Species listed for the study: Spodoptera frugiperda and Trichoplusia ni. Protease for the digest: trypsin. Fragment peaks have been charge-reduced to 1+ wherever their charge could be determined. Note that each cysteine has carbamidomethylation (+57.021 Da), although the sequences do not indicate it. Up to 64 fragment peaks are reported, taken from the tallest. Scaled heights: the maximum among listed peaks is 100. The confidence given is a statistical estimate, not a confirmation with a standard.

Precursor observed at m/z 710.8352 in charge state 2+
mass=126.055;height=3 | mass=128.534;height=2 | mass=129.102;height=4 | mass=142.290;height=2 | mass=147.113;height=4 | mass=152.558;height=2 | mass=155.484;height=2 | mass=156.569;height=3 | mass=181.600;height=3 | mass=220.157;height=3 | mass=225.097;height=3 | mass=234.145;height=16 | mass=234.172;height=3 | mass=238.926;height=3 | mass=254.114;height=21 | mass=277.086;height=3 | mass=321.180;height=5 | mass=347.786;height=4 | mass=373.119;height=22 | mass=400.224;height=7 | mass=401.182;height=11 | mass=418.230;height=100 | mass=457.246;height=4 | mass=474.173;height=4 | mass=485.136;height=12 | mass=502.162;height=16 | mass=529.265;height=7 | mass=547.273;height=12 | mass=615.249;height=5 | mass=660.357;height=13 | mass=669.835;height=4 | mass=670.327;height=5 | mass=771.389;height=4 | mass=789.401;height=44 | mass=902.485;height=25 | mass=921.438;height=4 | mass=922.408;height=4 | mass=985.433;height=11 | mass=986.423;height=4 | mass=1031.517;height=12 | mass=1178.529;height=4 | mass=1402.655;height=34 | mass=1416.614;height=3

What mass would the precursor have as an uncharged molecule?
Multiplying (m/z − 1.00728) by 2 gives a neutral mass of 1419.656 Da.

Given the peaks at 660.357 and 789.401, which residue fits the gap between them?
The residue matching the gap of 129.044 is glutamate (E), residue mass 129.043.

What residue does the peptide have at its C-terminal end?
The residue is lysine (K).

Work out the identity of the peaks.
147.113 -> y1, 234.145 -> y2, 321.180 -> y3, 418.230 -> y4, 547.273 -> y5, 660.357 -> y6, 789.401 -> y7, 902.485 -> y8, 129.102 -> y1-H2O, 400.224 -> y4-H2O, 529.265 -> y5-H2O, 771.389 -> y7-H2O, 225.097 -> b2-H2O, 373.119 -> b3-NH3, 502.162 -> b4-NH3, 615.249 -> b5-NH3, 985.433 -> b8-H2O, 986.423 -> b8-NH3, 277.086 -> M[Oxidation]E internal

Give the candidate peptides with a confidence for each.
QNM[Oxidation]EIELEPSSK
Confidence in the match: secure, 99%
Close rivals: none close

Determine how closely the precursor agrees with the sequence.
The theoretical m/z is 710.8349, which gives an error of +0.5 ppm.

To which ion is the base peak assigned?
Identity of m/z 418.230: y4 - the last 4 residues (PSSK), charge 1+.